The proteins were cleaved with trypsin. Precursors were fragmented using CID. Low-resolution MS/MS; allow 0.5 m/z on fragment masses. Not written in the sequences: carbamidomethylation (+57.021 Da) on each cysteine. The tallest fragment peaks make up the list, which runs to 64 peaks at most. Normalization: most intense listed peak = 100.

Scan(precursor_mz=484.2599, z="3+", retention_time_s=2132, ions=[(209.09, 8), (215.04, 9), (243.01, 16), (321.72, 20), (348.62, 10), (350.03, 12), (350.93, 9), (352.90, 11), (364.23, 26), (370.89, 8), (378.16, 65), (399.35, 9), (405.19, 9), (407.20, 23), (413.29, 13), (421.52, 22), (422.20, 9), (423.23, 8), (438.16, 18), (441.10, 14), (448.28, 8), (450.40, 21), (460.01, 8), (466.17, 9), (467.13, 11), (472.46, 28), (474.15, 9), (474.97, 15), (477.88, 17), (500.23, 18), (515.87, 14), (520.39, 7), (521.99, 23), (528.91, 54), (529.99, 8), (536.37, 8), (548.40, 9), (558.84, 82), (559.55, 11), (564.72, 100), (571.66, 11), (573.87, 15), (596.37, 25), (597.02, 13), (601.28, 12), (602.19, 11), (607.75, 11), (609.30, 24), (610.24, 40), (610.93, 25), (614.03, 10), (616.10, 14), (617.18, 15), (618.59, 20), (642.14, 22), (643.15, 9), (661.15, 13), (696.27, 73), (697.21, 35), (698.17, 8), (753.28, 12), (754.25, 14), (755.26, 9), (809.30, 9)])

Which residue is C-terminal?
Lysine [K].

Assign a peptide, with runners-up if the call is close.
RNQENISSVLYK
Chance of being right: 98%

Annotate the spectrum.
- a2, 243.01
- b5++, 321.72
- y6++, 348.62
- b6++, 378.16
- y7++ or y3-H2O, 405.19
- b7++, 421.52
- y5, 609.30
- b5, 642.14
- b5 iso1, 643.15
- y6, 696.27
- y6 iso1, 697.21
- y7, 809.30

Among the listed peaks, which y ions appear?
y5, y6 and y7.

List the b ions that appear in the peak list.
b5, b6 and b7.